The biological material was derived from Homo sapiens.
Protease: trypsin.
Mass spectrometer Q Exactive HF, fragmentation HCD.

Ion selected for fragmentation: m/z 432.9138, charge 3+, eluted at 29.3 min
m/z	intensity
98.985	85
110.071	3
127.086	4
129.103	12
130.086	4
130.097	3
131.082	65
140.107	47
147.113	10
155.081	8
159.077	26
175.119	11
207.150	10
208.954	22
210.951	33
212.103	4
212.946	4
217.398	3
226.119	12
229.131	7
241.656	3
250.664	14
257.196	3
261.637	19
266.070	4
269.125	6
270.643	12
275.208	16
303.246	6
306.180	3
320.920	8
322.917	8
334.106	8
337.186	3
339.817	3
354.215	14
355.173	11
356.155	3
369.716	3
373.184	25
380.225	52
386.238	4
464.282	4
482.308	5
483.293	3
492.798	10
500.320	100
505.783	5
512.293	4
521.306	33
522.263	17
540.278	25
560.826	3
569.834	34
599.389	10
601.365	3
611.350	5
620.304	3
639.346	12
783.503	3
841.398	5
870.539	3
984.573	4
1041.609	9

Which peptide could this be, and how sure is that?
SAPGGGSK(+56.03)VPQKK
ID confidence: highly likely
Alternatives: none close

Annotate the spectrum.
y1 147.113, y2 275.208, y4 500.320, y4^2 250.664, y5 599.389, y6 783.503, y7 870.539, y8^2 464.282, y9^2 492.798, y10 1041.609, y10^2 521.306, y11^2 569.834, y11^3 380.225, b2 159.077, y1-H2O 129.103, y1-NH3 130.086, y2-H2O 257.196, y3-NH3 386.238, y4-H2O 482.308, y4-NH3 483.293, y11-H2O^2 560.826, a2 131.082, int(PGG) 212.103, int(APG) 226.119, int(PGGG) 269.125, int(PQK) 354.215, int(PGGGS) 356.155, int(PGGGSK(+56.03)) 540.278